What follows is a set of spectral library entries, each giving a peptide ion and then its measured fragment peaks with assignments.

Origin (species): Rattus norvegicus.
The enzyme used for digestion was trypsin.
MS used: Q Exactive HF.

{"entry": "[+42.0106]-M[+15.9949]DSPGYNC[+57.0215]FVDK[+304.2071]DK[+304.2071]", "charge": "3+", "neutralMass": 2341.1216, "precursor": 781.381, "peak_list": {"2152.08": 4, "1951.02": [79, "y11"], "1933.00": [8, "y11-H2O"], "1853.97": [27, "y10"], "1796.95": [15, "y9"], "1793.90": 30, "1789.89": 20, "1776.88": 9, "1696.85": 7, "1692.83": 4, "1644.85": 4, "1633.89": [49, "y8"], "1544.86": 6, "1519.84": [37, "y7"], "1500.71": 8, "1476.76": 13, "1473.75": 9, "1404.77": 5, "1400.75": 6, "1362.72": 10, "1359.81": [37, "y6"], "1358.70": 6, "1212.74": [37, "y5"], "1202.69": 9, "1199.68": 6, "1113.68": [52, "y4"], "1068.54": [5, "y13-NH3++"], "1055.62": 9, "1052.61": 6, "998.65": [33, "y3"], "957.55": 9, "956.55": 4, "953.54": 8, "953.38": 7, "842.53": 9, "841.52": 4, "838.51": 8, "815.43": 5, "808.93": [5, "y8-NH3++"], "668.36": 11, "592.22": [5, "int(PGYNC[+57.0215])"], "566.35": [19, "y2"], "548.34": [5, "y2-H2O"], "546.19": [5, "b5"], "451.32": [28, "y1"], "432.19": [16, "int(PGYN)"], "392.11": [14, "b3"], "388.29": 9, "374.10": [9, "b3-H2O"], "364.12": [8, "a3"], "328.11": [4, "b3-CH4SO"], "323.23": 7, "318.14": [8, "int(PGY)"], "305.21": [11, "tag ion"], "305.08": [27, "b2"], "290.15": 13, "241.08": [6, "b2-CH4SO"], "233.18": 6, "230.17": 11, "203.07": [7, "int(DS)"], "190.05": [100, "b1"], "162.06": [7, "a1"], "155.08": [15, "int(PG)"], "136.08": [10, "immonium Y"]}}
Confidence: almost certain

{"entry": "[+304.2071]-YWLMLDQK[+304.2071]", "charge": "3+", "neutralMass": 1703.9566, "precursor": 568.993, "peak_list": {"1126.59": [2, "b6"], "938.53": [3, "y5"], "898.48": [32, "b4"], "870.49": [5, "a4"], "807.49": [12, "y4"], "789.48": [2, "y4-H2O"], "767.44": [100, "b3"], "766.44": 2, "739.45": [13, "a3"], "722.42": 1, "704.39": 1, "694.41": [33, "y3"], "677.38": [5, "y3-NH3"], "676.39": [3, "y3-H2O"], "659.37": 3, "654.36": [80, "b2"], "653.35": 1, "638.38": 8, "626.36": [15, "a2"], "617.36": 2, "610.36": 3, "600.33": 3, "579.38": [21, "y2"], "562.35": [24, "y2-NH3"], "561.37": [7, "y2-H2O"], "537.30": 2, "525.30": 2, "485.30": 2, "468.28": [41, "b1"], "451.32": [41, "y1"], "450.32": 1, "440.28": [8, "a1"], "388.29": 5, "360.16": [3, "int(MLD)"], "323.23": 1, "305.21": [11, "tag ion"], "245.13": [3, "int(LM)"], "244.09": [2, "int(DQ)"], "233.18": 3, "232.18": 1, "230.17": 4, "229.12": [3, "int(LD)"], "227.07": 1, "226.16": [2, "y1++"], "217.14": [8, "int(LM-CO)"], "201.12": [3, "int(LD-CO)"], "194.65": 2, "187.09": 2, "183.11": 1, "172.12": 2, "169.13": 1, "159.09": [6, "immonium W"], "120.08": 2, "110.07": 1}}
Confidence: almost certain

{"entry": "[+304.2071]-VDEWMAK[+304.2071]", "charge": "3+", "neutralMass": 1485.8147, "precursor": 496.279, "peak_list": {"965.47": [1, "b5"], "836.41": 3, "834.43": [37, "b4"], "833.43": 1, "816.42": [1, "b4-H2O"], "808.42": 3, "806.44": [28, "a4"], "790.44": 3, "788.43": 4, "770.42": 1, "762.48": 1, "717.37": 4, "705.37": 5, "653.40": [18, "y3"], "649.39": 2, "648.35": [100, "b3"], "647.35": 3, "630.38": 1, "620.36": [20, "a3"], "522.36": [77, "y2"], "521.35": 3, "519.31": [37, "b2"], "518.30": 1, "451.32": [44, "y1"], "450.32": 2, "421.31": 1, "417.72": 1, "404.28": [13, "b1"], "388.29": 2, "376.29": [4, "a1"], "305.21": [7, "tag ion"], "270.12": 1, "261.68": [1, "y2++"], "233.18": 3, "232.18": 2, "230.17": 4, "187.09": 9, "175.09": 4, "170.06": 2, "169.08": 1, "159.09": [82, "immonium W"], "149.07": 1}}
Confidence: almost certain

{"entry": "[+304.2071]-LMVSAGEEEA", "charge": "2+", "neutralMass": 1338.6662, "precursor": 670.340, "peak_list": {"1121.58": [10, "b8"], "1093.59": [4, "a8"], "992.54": [43, "b7"], "986.56": 3, "964.55": [12, "a7"], "863.50": [67, "b6"], "858.45": 4, "845.49": [4, "b6-H2O"], "806.48": [44, "b5"], "801.51": 6, "788.47": [47, "b5-H2O"], "778.48": [9, "a5"], "760.47": 12, "752.46": 4, "743.43": 9, "735.44": [96, "b4"], "717.43": [87, "b4-H2O"], "707.45": [6, "a4"], "687.47": 17, "648.41": [95, "b3"], "620.41": [13, "a3"], "588.40": 44, "580.36": 16, "562.35": 3, "549.34": [100, "b2"], "521.34": [5, "a2"], "517.37": 23, "451.32": 24, "432.25": 5, "423.25": 3, "418.30": [62, "b1"], "404.28": 16, "392.11": 3, "390.30": [12, "a1"], "376.29": 5, "372.15": 3, "352.11": 5, "345.14": [4, "int(SAGE)"], "330.13": [9, "y3-H2O"], "324.71": 5, "316.11": [11, "int(GEE)"], "312.12": 8, "305.21": [14, "tag ion"], "298.10": [6, "int(GEE-H2O)"], "259.09": [32, "int(EE)"], "258.11": [11, "int(AGE)"], "243.11": 3, "241.08": [48, "int(EE-H2O)"], "233.18": 4, "231.10": [11, "int(EE-CO)"], "230.17": 6, "219.10": [5, "y2"], "216.10": [11, "int(SAG)"], "213.09": 11, "201.09": [68, "y2-H2O"], "195.08": 7, "187.07": [46, "int(GE)"], "170.04": 7, "169.10": 4, "159.08": [19, "int(SA)"], "155.08": 6, "141.07": [6, "int(SA-H2O)"], "136.08": 15, "110.07": 3}}
Confidence: almost certain